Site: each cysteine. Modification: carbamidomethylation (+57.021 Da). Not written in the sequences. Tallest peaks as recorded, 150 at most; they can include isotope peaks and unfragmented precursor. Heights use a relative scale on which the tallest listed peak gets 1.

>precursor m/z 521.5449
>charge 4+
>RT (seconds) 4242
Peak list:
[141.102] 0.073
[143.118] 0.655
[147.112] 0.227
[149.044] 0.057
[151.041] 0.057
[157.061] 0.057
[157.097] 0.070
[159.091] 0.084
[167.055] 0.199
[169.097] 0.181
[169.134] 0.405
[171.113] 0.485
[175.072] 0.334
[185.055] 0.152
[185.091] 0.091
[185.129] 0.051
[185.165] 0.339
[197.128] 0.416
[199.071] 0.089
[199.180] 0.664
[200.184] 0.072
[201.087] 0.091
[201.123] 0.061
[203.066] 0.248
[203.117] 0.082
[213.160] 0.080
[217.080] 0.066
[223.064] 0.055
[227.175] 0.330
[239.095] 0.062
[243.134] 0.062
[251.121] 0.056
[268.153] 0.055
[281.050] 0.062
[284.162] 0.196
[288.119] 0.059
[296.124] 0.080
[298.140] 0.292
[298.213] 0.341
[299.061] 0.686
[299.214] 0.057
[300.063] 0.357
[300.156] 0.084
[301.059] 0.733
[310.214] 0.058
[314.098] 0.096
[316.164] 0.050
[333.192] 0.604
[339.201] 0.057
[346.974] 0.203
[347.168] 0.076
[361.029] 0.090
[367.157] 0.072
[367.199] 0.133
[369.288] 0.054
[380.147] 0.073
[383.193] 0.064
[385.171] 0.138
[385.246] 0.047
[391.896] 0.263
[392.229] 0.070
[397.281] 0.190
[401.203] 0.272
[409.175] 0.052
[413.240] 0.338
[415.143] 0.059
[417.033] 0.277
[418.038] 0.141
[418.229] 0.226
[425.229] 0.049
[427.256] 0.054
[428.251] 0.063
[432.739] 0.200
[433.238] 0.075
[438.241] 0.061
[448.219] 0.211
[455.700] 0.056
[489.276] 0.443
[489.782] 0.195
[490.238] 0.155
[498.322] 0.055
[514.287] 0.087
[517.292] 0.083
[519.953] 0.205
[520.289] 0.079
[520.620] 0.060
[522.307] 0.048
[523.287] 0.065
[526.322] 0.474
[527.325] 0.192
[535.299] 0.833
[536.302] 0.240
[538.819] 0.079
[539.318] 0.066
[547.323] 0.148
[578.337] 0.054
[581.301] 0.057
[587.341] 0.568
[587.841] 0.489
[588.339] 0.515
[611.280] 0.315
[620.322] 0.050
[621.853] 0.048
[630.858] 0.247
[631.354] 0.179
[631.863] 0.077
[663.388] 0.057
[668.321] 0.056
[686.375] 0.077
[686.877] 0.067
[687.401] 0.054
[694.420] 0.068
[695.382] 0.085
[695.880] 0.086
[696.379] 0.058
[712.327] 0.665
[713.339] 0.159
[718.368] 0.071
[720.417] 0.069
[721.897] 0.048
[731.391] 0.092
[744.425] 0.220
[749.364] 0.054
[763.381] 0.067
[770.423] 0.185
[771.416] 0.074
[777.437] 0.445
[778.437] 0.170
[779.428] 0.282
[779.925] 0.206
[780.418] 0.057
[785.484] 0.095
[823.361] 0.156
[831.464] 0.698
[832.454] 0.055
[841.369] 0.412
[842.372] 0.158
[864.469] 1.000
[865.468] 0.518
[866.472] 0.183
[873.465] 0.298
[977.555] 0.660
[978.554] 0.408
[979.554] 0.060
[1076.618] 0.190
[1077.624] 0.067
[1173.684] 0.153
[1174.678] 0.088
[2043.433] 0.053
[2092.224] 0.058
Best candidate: IIAVEPAESPVLSGGKPGPHK (0.99)
Formula: C94H155N25O28
Calculated monoisotopic mass: 2082.1473 Da
Matched intensity: 49%
Cleavages seen: 16 of 20
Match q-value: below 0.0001
Protein match: cysteine synthase (B9G79_10430, A0A1Z3N940)
Position in protein: 199-219
Observed mass: 2082.150 Da
Fragment annotation: 147.112 y1 | 199.180 a2 | 200.184 a2 iso1 | 227.175 b2 | 268.153 y5(2+) | 284.162 internal-SPV | 288.119 internal-AES | 298.140 internal-EPA | 298.213 b3 | 299.214 b3 iso1 | 300.156 internal-AVE | 310.214 internal-PVL | 369.288 a4 | 385.171 internal-PAES | 391.896 y12(3+) | 392.229 y12(3+) iso1 | 397.281 b4 | 413.240 internal-IAVE | 432.739 y9(2+) | 433.238 y9(2+) iso1 | 438.241 y4 | 489.276 y10(2+) | 489.782 y10(2+) iso1 | 517.292 p-NH3(4+) | 526.322 b5 | 527.325 b5 iso1 | 535.299 y5 | 536.302 y5 iso1 | 538.819 y11(2+) | 539.318 y11(2+) iso1 | 578.337 y12-H2O(2+) | 587.341 y12(2+) | 587.841 y12(2+) iso1 | 588.339 y12(2+) iso2 | 621.853 y13-H2O(2+) | 630.858 y13(2+) | 631.354 y13(2+) iso1 | 663.388 y6 | 686.375 y14-H2O(2+) | 686.877 y14-H2O(2+) iso1 | 694.420 b7 | 695.382 y14(2+) | 695.880 y14(2+) iso1 | 696.379 y14(2+) iso2 | 720.417 y7 | 721.897 y15-H2O(2+) | 770.423 y16-H2O(2+) | 777.437 y8 | 778.437 y8 iso1 | 779.428 y16(2+) | 779.925 y16(2+) iso1 | 864.469 y9 | 865.468 y9 iso1 | 866.472 y9 iso2 | 977.555 y10 | 978.554 y10 iso1 | 979.554 y10 iso2 | 1076.618 y11 | 1077.624 y11 iso1 | 1173.684 y12 | 1174.678 y12 iso1

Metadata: Sample details: organism: Bdellovibrio bacteriovorus; material: cells; extract: whole cell extract; method: Q Exactive, HCD, 120 min gradient. Digestion was done with trypsin. Note that fragmentation was by HCD.